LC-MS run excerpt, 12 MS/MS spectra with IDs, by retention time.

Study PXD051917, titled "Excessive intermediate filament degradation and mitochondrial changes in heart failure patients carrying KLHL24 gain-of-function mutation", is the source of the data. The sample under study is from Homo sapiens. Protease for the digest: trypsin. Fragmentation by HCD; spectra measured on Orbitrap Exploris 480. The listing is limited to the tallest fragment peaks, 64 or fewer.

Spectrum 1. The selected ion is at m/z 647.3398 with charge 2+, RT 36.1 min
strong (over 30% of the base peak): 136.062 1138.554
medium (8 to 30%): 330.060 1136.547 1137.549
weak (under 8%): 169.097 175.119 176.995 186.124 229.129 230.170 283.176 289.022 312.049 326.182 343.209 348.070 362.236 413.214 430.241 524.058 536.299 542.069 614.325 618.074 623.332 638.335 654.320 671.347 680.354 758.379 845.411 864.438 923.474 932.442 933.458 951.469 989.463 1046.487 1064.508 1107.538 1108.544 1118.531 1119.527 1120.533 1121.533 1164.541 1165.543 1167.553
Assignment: (+304.21)-GSSSGPSSPAR (prob. 90%)
Modified residues: a TMTpro tag on the N-terminus | Taxon: Homo sapiens | Neutral mass: 1292.665 Da
Interpreted peaks:
y(1) +R	175.119
y(3) +PA	343.209
y(4) +S	430.241
y(6) +PS	614.325
y(7) +G	671.347
y(8) +S	758.379
y(9) +S	845.411
y(10) +S	932.442
b(1) +(+304.21)-G	362.236
b(3) +SS	536.299
b(4) +S	623.332
b(5) +G	680.354
b(7) +PS	864.438
b(8) +S	951.469
y(2)-17	229.129
y(3)-17	326.182
y(4)-17	413.214
y(7)-17	654.320
b(8)-18	933.458
a(8)	923.474
precursor-18(2+)	638.335

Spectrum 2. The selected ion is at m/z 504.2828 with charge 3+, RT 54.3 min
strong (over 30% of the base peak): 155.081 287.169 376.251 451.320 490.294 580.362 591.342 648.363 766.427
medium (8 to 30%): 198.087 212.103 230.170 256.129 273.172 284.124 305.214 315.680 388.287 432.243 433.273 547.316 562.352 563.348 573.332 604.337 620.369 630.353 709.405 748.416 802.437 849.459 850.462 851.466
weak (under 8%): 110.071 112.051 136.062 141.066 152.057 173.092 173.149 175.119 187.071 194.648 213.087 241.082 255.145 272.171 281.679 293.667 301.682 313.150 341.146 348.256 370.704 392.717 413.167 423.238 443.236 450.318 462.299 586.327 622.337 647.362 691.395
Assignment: (+304.21)-AGGTGPGEEK(+304.21) (prob. 99%)
Modified residues: a TMTpro tag on the N-terminus and a TMTpro tag on K10 | Taxon: Homo sapiens | Neutral mass: 1509.827 Da
Interpreted peaks:
y(1) +K(+304.21)	451.320
y(2) +E	580.362
y(3) +E	709.405
y(4) +G	766.427
y(5)(2+) +P	432.243
b(1) +(+304.21)-A	376.251
b(2) +G	433.273
b(3) +G	490.294
b(4) +T	591.342
b(5) +G	648.363
b(7) +PG	802.437
y(2)-18	562.352
y(2)-18(2+)	281.679
y(3)-18	691.395
y(4)-18	748.416
y(5)-18(2+)	423.238
b(4)-18	573.332
b(5)-18	630.353
a(1)	348.256
a(3)	462.299
a(4)	563.348
a(5)	620.369
int(GP)	155.081
int(GE)	187.071
int(GPG)	212.103
int(TGP)	256.129
int(PGE)	284.124
int(GTGP)	313.150
int(GPGE)	341.146
int(PGEE)	413.167
tag ion	305.214

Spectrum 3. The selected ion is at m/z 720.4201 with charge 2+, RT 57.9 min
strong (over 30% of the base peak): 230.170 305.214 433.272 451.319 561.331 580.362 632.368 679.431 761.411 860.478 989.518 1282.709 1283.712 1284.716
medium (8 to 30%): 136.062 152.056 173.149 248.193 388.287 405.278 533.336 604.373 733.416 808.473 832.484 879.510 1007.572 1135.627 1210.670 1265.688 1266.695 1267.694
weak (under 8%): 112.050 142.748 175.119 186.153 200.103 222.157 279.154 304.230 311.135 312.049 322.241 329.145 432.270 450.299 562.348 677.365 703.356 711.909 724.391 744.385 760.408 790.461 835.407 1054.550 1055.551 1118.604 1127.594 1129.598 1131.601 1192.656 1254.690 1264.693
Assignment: (+304.21)-QQAEVEK(+304.21) (prob. 99%)
Modified residues: a TMTpro tag on the N-terminus and a TMTpro tag on K7 | Taxon: Homo sapiens | Neutral mass: 1438.826 Da
Interpreted peaks:
y(1) +K(+304.21)	451.319
y(2) +E	580.362
y(3) +V	679.431
y(4) +E	808.473
y(5) +A	879.510
y(6) +Q	1007.572
b(1) +(+304.21)-Q	433.272
b(2) +Q	561.331
b(3) +A	632.368
b(4) +E	761.411
b(5) +V	860.478
b(6) +E	989.518
y(2)-18	562.348
y(4)-18	790.461
b(4)-17	744.385
a(1)	405.278
a(2)	533.336
a(3)	604.373
a(4)	733.416
a(5)	832.484
precursor-17(2+)	711.909
int(QA)	200.103
int(QAE-18)	311.135
int(QAE)	329.145
tag ion	305.214

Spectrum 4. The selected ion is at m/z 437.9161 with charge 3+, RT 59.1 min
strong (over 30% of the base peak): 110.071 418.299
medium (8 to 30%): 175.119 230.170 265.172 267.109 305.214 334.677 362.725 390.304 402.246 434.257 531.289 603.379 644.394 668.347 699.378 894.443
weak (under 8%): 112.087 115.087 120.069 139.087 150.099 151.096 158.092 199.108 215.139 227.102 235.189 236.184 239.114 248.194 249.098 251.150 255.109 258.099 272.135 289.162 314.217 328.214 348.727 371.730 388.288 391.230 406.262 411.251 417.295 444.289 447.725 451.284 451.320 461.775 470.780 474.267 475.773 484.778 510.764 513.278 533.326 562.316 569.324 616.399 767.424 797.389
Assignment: (+304.21)-LPEHEINR (prob. 99%)
Modified residues: a TMTpro tag on the N-terminus | Taxon: Homo sapiens | Neutral mass: 1310.726 Da
Interpreted peaks:
y(1) +R	175.119
y(2) +N	289.162
y(3) +I	402.246
y(4) +E	531.289
y(5) +H	668.347
y(5)(2+)	334.677
y(6) +E	797.389
y(7) +P	894.443
y(7)(2+)	447.725
b(1) +(+304.21)-L	418.299
b(3) +PE	644.394
b(4)(2+) +H	391.230
y(1)-17	158.092
y(2)-17	272.135
y(4)-18	513.278
a(1)	390.304
a(3)	616.399
int(PE-28)	199.108
int(PE)	227.102
int(EH-28)	239.114
int(EH-18)	249.098
int(EH)	267.109
Imm-H	110.071
Imm-R-17	112.087
tag ion	305.214

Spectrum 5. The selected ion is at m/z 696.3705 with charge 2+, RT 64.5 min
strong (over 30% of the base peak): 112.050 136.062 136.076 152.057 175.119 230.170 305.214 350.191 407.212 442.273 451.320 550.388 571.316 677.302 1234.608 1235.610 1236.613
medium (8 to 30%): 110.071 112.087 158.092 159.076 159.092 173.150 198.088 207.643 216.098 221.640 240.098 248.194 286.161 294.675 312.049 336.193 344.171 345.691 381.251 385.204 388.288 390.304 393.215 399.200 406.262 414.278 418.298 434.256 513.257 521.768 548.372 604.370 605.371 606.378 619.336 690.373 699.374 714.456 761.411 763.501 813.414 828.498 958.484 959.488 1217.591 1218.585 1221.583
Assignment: (+304.21)-EANAAAAQWR (prob. 90%)
Modified residues: a TMTpro tag on the N-terminus | Taxon: Homo sapiens | Neutral mass: 1390.726 Da
Interpreted peaks:
y(1) +R	175.119
y(9)	958.484
b(1) +(+304.21)-E	434.256
b(3) +AN	619.336
b(4) +A	690.373
b(5) +A	761.411
y(1)-17	158.092
y(2)-17	344.171
a(1)	406.262
Imm-R-17	112.087
Imm-W	159.092
tag ion	305.214
y(9) iso1	959.488

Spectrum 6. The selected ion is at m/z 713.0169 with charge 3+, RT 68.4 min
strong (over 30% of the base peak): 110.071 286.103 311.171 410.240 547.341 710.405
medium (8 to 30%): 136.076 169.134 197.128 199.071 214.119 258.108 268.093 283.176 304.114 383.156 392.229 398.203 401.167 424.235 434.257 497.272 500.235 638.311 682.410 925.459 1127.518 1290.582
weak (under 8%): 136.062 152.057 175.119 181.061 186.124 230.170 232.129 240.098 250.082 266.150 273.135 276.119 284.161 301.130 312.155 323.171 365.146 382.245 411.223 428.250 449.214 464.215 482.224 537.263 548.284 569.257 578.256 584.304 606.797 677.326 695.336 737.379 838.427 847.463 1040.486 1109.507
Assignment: (+304.21)-ELYHYSDSTVTSTSSR (prob. 99%)
Modified residues: a TMTpro tag on the N-terminus | Taxon: Homo sapiens | Neutral mass: 2136.029 Da
Interpreted peaks:
y(1) +R	175.119
y(5)	537.263
y(6) +T	638.311
y(7) +V	737.379
y(8) +T	838.427
y(9) +S	925.459
y(10) +D	1040.486
y(11) +S	1127.518
y(12) +Y	1290.582
b(1) +(+304.21)-E	434.257
b(2) +L	547.341
b(3) +Y	710.405
b(4) +H	847.463
b(4)(2+)	424.235
b(7)(2+) +YSD	606.797
y(11)-18	1109.507
a(3)	682.410
int(STS-18)	258.108
int(YH-28)	273.135
int(STS)	276.119
int(DST-18)	286.103
int(YH)	301.130
int(DST)	304.114
Imm-H	110.071
Imm-Y	136.076

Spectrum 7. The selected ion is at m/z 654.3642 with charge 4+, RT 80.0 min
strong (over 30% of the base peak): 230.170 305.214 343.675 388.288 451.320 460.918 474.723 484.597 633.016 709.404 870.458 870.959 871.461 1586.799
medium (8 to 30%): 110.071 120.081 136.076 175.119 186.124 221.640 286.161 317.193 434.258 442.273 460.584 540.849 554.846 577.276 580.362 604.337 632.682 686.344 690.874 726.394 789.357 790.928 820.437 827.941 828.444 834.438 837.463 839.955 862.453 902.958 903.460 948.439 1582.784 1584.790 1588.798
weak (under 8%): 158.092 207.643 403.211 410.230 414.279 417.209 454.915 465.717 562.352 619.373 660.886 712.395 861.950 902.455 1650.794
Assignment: (+304.21)-HEDFDK(+304.21)AINVQEEK(+304.21) (prob. 99%)
Modified residues: a TMTpro tag on the N-terminus, a TMTpro tag on K6 and a TMTpro tag on K14 | Taxon: Homo sapiens | Neutral mass: 2613.428 Da
Interpreted peaks:
y(1) +K(+304.21)	451.320
y(2) +E	580.362
y(3) +E	709.404
y(4) +Q	837.463
b(1) +(+304.21)-H	442.273
b(1)(2+)	221.640
b(2)(2+) +E	286.161
b(3) +D	686.344
b(3)(2+)	343.675
b(4)(2+) +F	417.209
b(5) +D	948.439
b(5)(2+)	474.723
b(6)(2+) +K(+304.21)	690.874
b(6)(3+)	460.918
b(7)(2+) +A	726.394
b(7)(3+)	484.597
b(9)(2+) +IN	839.955
y(2)-18	562.352
y(4)-17	820.437
y(4)-18(2+)	410.230
b(5)-18(2+)	465.717
a(1)	414.279
int(DK(+304.21)A)	619.373
Imm-H	110.071
Imm-F	120.081
tag ion	305.214

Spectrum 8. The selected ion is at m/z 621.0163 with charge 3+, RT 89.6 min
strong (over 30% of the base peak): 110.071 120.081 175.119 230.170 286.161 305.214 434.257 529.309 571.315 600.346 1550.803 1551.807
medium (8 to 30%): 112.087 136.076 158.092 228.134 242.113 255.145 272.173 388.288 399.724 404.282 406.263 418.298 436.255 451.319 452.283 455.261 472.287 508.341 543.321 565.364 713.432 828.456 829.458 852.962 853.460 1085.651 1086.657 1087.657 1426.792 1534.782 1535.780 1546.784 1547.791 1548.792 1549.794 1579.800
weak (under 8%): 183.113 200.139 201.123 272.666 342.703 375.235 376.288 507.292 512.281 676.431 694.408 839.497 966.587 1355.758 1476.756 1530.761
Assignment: (+304.21)-MANFQNFK(+304.21)PR (prob. 90%)
Modified residues: a TMTpro tag on the N-terminus and a TMTpro tag on K8 | Taxon: Homo sapiens | Neutral mass: 1860.027 Da
Interpreted peaks:
y(1) +R	175.119
y(2) +P	272.173
b(1) +(+304.21)-M	436.255
b(2) +A	507.292
y(1)-17	158.092
y(2)-17	255.145
Imm-R-17	112.087
Imm-F	120.081
tag ion	305.214

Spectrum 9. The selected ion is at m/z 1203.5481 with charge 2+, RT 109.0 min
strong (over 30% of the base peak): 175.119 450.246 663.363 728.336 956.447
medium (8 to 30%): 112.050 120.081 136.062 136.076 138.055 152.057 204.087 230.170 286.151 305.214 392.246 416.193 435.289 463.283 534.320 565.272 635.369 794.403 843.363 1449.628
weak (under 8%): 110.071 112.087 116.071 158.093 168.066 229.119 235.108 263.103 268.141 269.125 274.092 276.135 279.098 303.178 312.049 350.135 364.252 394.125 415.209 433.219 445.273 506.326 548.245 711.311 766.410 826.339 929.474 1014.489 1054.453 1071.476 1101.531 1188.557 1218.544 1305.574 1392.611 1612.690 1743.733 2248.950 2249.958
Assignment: (+304.21)-SAAEMYGSSFDLDYDFQR (prob. 99%)
Modified residues: a TMTpro tag on the N-terminus | Taxon: Homo sapiens | Neutral mass: 2405.082 Da
Interpreted peaks:
y(1) +R	175.119
y(2) +Q	303.178
y(3) +F	450.246
y(4) +D	565.272
y(5) +Y	728.336
y(6) +D	843.363
y(7) +L	956.447
y(8) +D	1071.476
y(9) +F	1218.544
y(10) +S	1305.574
y(11) +S	1392.611
y(12) +G	1449.628
y(13) +Y	1612.690
y(14) +M	1743.733
b(1) +(+304.21)-S	392.246
b(2) +A	463.283
b(3) +A	534.320
b(4) +E	663.363
b(5) +M	794.403
b(7) +YG	1014.489
b(9) +SS	1188.557
y(1)-17	158.093
y(2)-17	286.151
y(3)-17	433.219
y(4)-17	548.245
y(5)-17	711.311
y(6)-17	826.339
y(8)-17	1054.453
b(2)-18	445.273
a(1)	364.252
a(2)	435.289
a(3)	506.326
a(4)	635.369
a(5)	766.410
int(DL)	229.119
int(SF)	235.108
int(FD)	263.103
int(FQ)	276.135
int(DY)	279.098
int(SFD)	350.135
int(DYD)	394.125
Imm-R-17	112.087
Imm-F	120.081
Imm-Y	136.076
tag ion	305.214

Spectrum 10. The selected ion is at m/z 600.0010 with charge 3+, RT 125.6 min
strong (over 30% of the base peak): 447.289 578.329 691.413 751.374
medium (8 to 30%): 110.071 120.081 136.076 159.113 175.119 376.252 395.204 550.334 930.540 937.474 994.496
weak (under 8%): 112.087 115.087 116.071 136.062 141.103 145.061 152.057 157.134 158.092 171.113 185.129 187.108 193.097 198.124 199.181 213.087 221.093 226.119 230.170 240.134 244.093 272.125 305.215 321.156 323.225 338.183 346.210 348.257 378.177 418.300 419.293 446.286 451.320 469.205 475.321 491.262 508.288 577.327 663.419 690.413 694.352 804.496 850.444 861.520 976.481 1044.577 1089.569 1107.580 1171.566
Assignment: (+304.21)-AAMLLGSVGDALGYR (prob. 99%)
Modified residues: a TMTpro tag on the N-terminus | Taxon: Homo sapiens | Neutral mass: 1796.981 Da
Interpreted peaks:
y(1) +R	175.119
y(2) +Y	338.183
y(3) +G	395.204
y(4) +L	508.288
y(6) +DA	694.352
y(7) +G	751.374
y(8) +V	850.444
y(9) +S	937.474
y(10) +G	994.496
y(11) +L	1107.580
b(1) +(+304.21)-A	376.252
b(2) +A	447.289
b(3) +M	578.329
b(4) +L	691.413
b(5) +L	804.496
b(6) +G	861.520
y(1)-17	158.092
y(2)-17	321.156
y(3)-17	378.177
y(4)-17	491.262
y(10)-18	976.481
y(11)-18	1089.569
b(7)-18	930.540
a(1)	348.257
a(2)	419.293
a(3)	550.334
a(4)	663.419
int(GS)	145.061
int(AL-28)	157.134
int(SV-28)	159.113
int(LG)	171.113
int(AL)	185.129
int(SV)	187.108
int(GY-28)	193.097
int(GY)	221.093
int(GDA)	244.093
int(VGD)	272.125
Imm-R-17	112.087
Imm-Y	136.076
tag ion	305.215

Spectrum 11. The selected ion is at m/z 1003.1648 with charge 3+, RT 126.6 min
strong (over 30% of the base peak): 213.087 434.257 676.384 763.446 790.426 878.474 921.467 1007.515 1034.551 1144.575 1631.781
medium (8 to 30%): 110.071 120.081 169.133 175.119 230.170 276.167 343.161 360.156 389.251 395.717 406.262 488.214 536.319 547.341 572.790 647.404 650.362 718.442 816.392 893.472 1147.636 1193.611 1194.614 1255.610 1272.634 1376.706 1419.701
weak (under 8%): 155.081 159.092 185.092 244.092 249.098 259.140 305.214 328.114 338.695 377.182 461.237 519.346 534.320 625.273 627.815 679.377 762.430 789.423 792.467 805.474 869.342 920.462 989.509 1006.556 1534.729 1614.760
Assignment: (+304.21)-EIENMILNDPDFQHEDLNFLTR (prob. 99%)
Modified residues: a TMTpro tag on the N-terminus | Taxon: Homo sapiens | Neutral mass: 3006.473 Da
Interpreted peaks:
y(1) +R	175.119
y(2) +T	276.167
y(3) +L	389.251
y(4) +F	536.319
y(5) +N	650.362
y(6) +L	763.446
y(7) +D	878.474
y(8) +E	1007.515
y(9) +H	1144.575
y(9)(2+)	572.790
y(10) +Q	1272.634
y(11) +F	1419.701
y(12) +D	1534.729
y(13) +P	1631.781
y(13)(2+)	816.392
b(1) +(+304.21)-E	434.257
b(2) +I	547.341
b(3) +E	676.384
b(4) +N	790.426
b(5) +M	921.467
b(6) +I	1034.551
b(7) +L	1147.636
b(9) +ND	1376.706
y(2)-17	259.140
y(8)-18	989.509
y(10)-17	1255.610
y(10)-18(2+)	627.815
y(13)-17	1614.760
a(1)	406.262
a(2)	519.346
a(4)	762.430
a(5)	893.472
a(6)	1006.556
int(DP-28)	185.092
int(DP)	213.087
int(EN)	244.092
int(DPD)	328.114
int(LND)	343.161
int(PDF)	360.156
int(IENM)	488.214
int(PDFQH)	625.273
Imm-H	110.071
Imm-F	120.081
tag ion	305.214

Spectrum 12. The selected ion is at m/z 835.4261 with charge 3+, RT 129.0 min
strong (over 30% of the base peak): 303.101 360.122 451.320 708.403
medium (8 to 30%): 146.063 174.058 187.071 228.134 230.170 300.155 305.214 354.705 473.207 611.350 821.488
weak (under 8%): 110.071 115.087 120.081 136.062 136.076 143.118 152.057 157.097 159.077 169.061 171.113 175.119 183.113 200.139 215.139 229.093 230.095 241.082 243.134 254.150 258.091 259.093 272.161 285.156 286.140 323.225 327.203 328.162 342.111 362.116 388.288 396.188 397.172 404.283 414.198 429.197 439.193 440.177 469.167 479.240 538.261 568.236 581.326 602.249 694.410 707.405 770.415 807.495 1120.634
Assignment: (+42.01)-MEGLEENGGVVQVGELLPC(+57.02)K(+304.21) (prob. 99%)
Modified residues: acetylation on the N-terminus, carbamidomethylation on C19 and a TMTpro tag on K20 | Taxon: Homo sapiens | Neutral mass: 2503.256 Da
Interpreted peaks:
y(1) +K(+304.21)	451.320
y(2) +C(+57.02)	611.350
y(3) +P	708.403
y(3)(2+)	354.705
y(4) +L	821.488
y(7) +GEL	1120.634
b(1) +(+42.01)-M	174.058
b(2) +E	303.101
b(3) +G	360.122
b(4) +L	473.207
b(5) +E	602.249
b(3)-18	342.111
a(1)	146.063
int(GL-28)	143.118
int(GV)	157.097
int(EG-28)	159.077
int(EG-18)	169.061
int(GL)	171.113
int(EG)	187.071
int(VQ-28)	200.139
int(LE-28)	215.139
int(VQ)	228.134
int(NGG)	229.093
int(PC(+57.02)-28)	230.095
int(EE-18)	241.082
int(LE)	243.134
int(PC(+57.02))	258.091
int(EE)	259.093
int(QVG)	285.156
int(VGE)	286.140
int(EGL)	300.155
int(VVQ)	327.203
int(NGGV)	328.162
int(QVGE)	414.198
int(EGLE)	429.197
tag ion	305.214